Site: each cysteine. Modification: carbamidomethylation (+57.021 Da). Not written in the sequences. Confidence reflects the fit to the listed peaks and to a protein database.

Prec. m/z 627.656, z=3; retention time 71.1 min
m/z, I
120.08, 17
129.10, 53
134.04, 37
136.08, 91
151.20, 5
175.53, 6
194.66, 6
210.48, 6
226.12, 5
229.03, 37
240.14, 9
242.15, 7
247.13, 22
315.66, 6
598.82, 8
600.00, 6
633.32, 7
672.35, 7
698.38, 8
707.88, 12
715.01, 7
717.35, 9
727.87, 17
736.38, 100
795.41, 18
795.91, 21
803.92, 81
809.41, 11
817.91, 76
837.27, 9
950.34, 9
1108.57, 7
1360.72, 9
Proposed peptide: KEQLQALNDRFAGYID (90%)
Modifications: none; Chemical formula: C83H129N23O27; Calculated mass: 1879.9428 Da; Bonds covered: 7 of 15; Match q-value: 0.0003; Protein: Neurofilament heavy polypeptide (NEFH, P12036); Measured neutral mass: 1879.946 Da
Peak assignments: 120.08 -> immonium F, 134.04 -> y1, 136.08 -> immonium Y, 240.14 -> b2-H2O, 242.15 -> int(QL), 247.13 -> y2, 598.82 -> b10 2+, 672.35 -> b11 2+, 698.38 -> b6, 707.88 -> b12 2+, 727.87 -> b13-NH3 2+, 736.38 -> b13 2+, 809.41 -> b14-NH3 2+, 817.91 -> b14 2+

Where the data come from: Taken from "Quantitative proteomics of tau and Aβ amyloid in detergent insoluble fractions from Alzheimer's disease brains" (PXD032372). Organism: Homo sapiens. Conditions of this sample: material: frontal cortex; clinical group: Alzheimer's disease. Protein cleavage by Lys-N. Measured on Orbitrap Eclipse (HCD).